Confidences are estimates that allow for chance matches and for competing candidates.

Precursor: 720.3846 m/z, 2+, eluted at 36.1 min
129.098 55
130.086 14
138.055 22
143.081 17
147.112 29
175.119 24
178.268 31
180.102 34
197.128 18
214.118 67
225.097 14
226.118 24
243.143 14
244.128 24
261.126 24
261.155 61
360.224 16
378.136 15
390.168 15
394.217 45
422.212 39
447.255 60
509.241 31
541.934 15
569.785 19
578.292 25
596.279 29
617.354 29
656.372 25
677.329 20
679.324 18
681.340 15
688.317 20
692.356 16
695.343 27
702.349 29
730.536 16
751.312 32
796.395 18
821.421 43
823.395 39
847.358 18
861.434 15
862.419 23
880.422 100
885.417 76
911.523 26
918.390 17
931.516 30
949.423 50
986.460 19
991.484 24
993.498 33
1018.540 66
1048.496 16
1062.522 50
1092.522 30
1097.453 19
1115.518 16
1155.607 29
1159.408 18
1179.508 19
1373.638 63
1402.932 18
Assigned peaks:
147.11: y1 +K
261.16: y2 +N
360.22: y3 +V
447.26: y4 +S
617.35: y6 +GI
931.52: y9 +SVQ
1018.54: y10 +S
1155.61: y11 +H
143.08: b2 +AA
214.12: b3 +A
422.21: b5 +AH
509.24: b6 +S
596.28: b7 +S
695.34: b8 +V
823.40: b9 +Q
880.42: b10 +G
993.50: b11 +I
130.09: y1-NH3
243.14: y2-H2O
244.13: y2-NH3
569.79: y11-NH3^2+
677.33: b8-H2O
862.42: b10-H2O
1062.52: b12-H2O
394.22: a5
225.10: internal HS
Best hit: AAAAHSSVQGISVNK (0.99)
Modified residues: none; Molecular formula: C60H102N20O21; Theoretical neutral mass: 1438.7528 Da; Matched intensity: 49%; Bonds covered: 13 of 14; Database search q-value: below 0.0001; Protein: Short-chain dehydrogenase (g.27318, A0A1B6F671); Protein positions: 134-148; Precursor neutral mass: 1438.755 Da

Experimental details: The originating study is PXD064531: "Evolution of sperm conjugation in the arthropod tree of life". Recorded for this sample: organism: Cuerna striata; material: spermatostyles (pooled from several males); extract: SDS-PAGE gel slice, in-gel tryptic digest; fraction: gel slice 2. Protease for the digest: trypsin. MS instrument: Orbitrap Fusion Lumos.